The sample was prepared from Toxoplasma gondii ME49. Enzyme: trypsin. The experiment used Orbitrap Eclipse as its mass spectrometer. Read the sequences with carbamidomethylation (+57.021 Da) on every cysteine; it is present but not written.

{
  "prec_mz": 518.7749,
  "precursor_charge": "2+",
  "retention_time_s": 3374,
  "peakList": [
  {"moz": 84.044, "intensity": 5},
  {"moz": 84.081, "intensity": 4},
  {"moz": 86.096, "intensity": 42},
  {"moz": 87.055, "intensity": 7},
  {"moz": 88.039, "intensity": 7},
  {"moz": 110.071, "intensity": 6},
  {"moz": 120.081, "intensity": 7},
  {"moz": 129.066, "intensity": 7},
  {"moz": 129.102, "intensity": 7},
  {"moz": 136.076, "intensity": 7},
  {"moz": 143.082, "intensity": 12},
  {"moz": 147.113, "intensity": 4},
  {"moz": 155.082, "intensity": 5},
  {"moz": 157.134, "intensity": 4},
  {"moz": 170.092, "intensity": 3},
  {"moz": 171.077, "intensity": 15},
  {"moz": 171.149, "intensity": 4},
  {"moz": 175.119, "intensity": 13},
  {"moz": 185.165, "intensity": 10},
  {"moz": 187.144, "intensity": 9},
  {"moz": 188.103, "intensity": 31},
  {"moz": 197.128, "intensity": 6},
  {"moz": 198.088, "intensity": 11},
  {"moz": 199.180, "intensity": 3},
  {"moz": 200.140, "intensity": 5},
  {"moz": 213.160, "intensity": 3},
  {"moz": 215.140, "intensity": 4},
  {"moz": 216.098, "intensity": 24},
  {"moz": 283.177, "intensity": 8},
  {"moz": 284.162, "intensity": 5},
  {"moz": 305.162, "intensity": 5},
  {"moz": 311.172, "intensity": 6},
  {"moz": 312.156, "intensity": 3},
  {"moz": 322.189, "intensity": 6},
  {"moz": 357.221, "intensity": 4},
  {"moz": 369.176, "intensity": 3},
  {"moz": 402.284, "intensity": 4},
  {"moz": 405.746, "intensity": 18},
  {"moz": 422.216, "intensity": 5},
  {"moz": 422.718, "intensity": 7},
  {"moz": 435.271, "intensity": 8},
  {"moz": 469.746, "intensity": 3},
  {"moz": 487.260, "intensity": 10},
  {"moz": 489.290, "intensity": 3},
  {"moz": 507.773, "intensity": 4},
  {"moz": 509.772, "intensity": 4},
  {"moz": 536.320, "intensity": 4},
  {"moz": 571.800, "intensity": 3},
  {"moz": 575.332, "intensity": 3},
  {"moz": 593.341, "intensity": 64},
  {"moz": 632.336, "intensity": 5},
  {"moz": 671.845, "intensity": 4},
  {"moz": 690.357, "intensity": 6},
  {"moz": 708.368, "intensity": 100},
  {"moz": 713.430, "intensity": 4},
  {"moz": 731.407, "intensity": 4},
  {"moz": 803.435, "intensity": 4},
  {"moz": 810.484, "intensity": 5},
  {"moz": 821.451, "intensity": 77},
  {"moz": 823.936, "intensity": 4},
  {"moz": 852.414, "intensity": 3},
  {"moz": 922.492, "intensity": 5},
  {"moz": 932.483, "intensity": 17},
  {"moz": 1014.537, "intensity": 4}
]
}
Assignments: 86.096 = immonium L/I, 87.055 = a1, 88.039 = immonium D, 120.081 = immonium F, 175.119 = y1, 187.144 = int(TL-CO), 188.103 = a2, 197.128 = int(TL-H2O), 198.088 = b2-H2O, 215.140 = int(TL), 216.098 = b2, 305.162 = y2-NH3, 311.172 = b3-H2O, 312.156 = b3-NH3, 322.189 = y2, 435.271 = y3, 509.772 = precursor-H2O++, 536.320 = y4, 575.332 = y5-H2O, 593.341 = y5, 690.357 = y6-H2O, 708.368 = y6, 803.435 = y7-H2O, 821.451 = y7, 922.492 = y8
Candidate peptides:
- NTLDGTIFR (99%)
Modifications: none; Chemical formula: C45H73N13O15; Error: +0.3 ppm; Share of listed intensity explained: 66%; Bonds covered: 8 of 8; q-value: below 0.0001; Protein match: isocitrate dehydrogenase (NADP(+)) (TGME49_266760, A0A125YV86); Residues: 279-287; Observed mass: 1035.535 Da; Stretches of unproven order: none